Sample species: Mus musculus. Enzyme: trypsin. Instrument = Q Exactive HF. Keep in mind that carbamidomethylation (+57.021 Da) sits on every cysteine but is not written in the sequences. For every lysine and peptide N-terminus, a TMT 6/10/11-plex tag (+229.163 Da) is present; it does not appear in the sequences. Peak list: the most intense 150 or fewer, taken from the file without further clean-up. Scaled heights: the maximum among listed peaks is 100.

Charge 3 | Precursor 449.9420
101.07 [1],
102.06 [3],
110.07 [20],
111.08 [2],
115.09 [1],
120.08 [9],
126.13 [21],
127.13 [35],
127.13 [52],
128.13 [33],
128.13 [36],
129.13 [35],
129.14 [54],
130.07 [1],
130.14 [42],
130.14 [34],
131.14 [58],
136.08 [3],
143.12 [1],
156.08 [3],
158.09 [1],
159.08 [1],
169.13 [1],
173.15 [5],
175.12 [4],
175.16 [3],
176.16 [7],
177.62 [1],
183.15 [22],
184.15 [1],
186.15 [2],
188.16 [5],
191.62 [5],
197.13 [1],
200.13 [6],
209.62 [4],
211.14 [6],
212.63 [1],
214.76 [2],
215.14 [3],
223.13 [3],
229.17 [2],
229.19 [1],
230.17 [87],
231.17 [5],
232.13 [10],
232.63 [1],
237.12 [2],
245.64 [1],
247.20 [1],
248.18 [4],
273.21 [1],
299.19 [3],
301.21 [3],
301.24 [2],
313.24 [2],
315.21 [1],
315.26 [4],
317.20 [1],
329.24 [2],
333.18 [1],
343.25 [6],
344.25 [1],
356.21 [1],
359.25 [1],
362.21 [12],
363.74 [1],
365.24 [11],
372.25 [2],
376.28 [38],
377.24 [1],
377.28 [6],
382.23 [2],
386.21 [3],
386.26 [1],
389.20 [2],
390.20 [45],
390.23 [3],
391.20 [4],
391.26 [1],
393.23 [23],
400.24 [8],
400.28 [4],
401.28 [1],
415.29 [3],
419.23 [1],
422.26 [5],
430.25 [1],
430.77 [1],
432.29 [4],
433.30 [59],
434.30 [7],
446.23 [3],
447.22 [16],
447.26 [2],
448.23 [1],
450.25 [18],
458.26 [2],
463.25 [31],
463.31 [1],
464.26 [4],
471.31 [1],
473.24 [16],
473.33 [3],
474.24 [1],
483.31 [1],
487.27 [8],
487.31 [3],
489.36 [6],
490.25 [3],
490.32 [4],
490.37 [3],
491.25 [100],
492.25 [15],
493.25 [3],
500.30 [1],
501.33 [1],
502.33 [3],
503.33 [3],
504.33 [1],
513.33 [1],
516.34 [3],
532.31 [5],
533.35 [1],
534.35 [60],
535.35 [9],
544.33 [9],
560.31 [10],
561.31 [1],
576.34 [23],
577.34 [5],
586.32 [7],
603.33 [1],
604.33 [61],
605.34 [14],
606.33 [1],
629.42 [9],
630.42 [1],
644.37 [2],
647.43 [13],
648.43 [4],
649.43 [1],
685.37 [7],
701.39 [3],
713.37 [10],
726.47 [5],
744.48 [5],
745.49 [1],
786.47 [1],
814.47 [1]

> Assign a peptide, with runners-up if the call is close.
CTLPLTGK
How sure: 0.99

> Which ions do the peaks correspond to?
126.13 reporter; 127.13 reporter; 127.13 reporter; 128.13 reporter; 128.13 reporter; 129.13 reporter; 129.14 reporter; 130.14 reporter; 130.14 reporter; 131.14 reporter; 159.08 internal TG; 183.15 internal LP-CO; 184.15 internal LP-CO isotope; 197.13 internal TL-H2O; 211.14 internal LP; 215.14 internal TL; 230.17 intact tag; 231.17 intact tag isotope; 315.21 y4-H2O++; 359.25 y1-NH3; 362.21 a1; 363.74 y5-H2O++; 376.28 y1; 377.28 y1 isotope; 390.20 b1; 391.20 b1 isotope; 415.29 y2-H2O; 433.30 y2; 434.30 y2 isotope; 463.25 a2; 464.26 a2 isotope; 473.24 b2-H2O; 474.24 b2-H2O isotope; 491.25 b2; 492.25 b2 isotope; 516.34 y3-H2O; 534.35 y3; 535.35 y3 isotope; 576.34 a3; 577.34 a3 isotope; 586.32 b3-H2O; 604.33 b3; 605.34 b3 isotope; 629.42 y4-H2O; 630.42 y4-H2O isotope; 647.43 y4; 648.43 y4 isotope; 649.43 y4 2nd isotope; 701.39 b4; 726.47 y5-H2O; 744.48 y5; 745.49 y5 isotope; 786.47 a5; 814.47 b5